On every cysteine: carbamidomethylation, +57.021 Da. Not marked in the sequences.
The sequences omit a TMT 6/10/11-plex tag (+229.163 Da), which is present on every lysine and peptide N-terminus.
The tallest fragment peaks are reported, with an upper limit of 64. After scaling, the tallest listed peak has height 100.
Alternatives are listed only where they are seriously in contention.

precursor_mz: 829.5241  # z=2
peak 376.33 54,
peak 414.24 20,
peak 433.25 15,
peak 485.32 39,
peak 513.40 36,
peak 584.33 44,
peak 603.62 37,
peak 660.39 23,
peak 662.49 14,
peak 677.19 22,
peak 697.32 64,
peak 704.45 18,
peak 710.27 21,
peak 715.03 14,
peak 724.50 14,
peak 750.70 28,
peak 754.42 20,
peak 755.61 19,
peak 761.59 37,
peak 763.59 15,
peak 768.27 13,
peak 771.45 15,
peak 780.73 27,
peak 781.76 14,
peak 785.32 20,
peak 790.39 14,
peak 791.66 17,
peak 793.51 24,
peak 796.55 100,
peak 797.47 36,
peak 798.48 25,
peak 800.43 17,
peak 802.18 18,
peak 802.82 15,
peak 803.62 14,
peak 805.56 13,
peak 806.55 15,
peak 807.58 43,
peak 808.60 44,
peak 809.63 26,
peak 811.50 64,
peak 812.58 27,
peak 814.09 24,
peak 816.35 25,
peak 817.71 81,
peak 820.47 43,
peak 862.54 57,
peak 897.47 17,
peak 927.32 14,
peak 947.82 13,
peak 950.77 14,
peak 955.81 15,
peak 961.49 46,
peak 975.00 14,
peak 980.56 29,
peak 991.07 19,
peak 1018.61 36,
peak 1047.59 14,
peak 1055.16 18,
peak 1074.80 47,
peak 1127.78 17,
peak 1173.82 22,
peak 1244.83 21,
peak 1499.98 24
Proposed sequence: ALAVLVTTFHK, confident, 99%
Matched intensity: 43%
Protein's organism: Homo sapiens
Measured neutral mass: 1657.034 Da
Order not fixed by the main ion series: A1-L2
Peak annotations: 376.33 [y1] | 513.40 [y2] | 660.39 [y3] | 761.59 [y4] | 862.54 [y5] | 961.49 [y6] | 1074.80 [y7] | 1173.82 [y8] | 1244.83 [y9] | 414.24 [b2] | 485.32 [b3] | 584.33 [b4] | 697.32 [b5] | 796.55 [b6] | 897.47 [b7] | 980.56 [b8-H2O] | 1127.78 [b9-H2O] | 820.47 [precursor-H2O++] | 797.47 [b6 M+1]

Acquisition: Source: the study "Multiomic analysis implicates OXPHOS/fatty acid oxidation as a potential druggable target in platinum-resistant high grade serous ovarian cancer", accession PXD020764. Biological source: Homo sapiens. Sample conditions: material: cells; health: high grade serous ovarian cancer; extract: acetyl-lysine peptide enrichment (acetylome); multiplexed conditions: cell line pairs (platinum-sensitive and resistant), carboplatin 8 h, 24 h or vehicle, plus bridge channel. The digest was prepared with trypsin. Instrument = Orbitrap Fusion; fragmentation = CID. The fragment scans are low resolution (about ±0.5 m/z).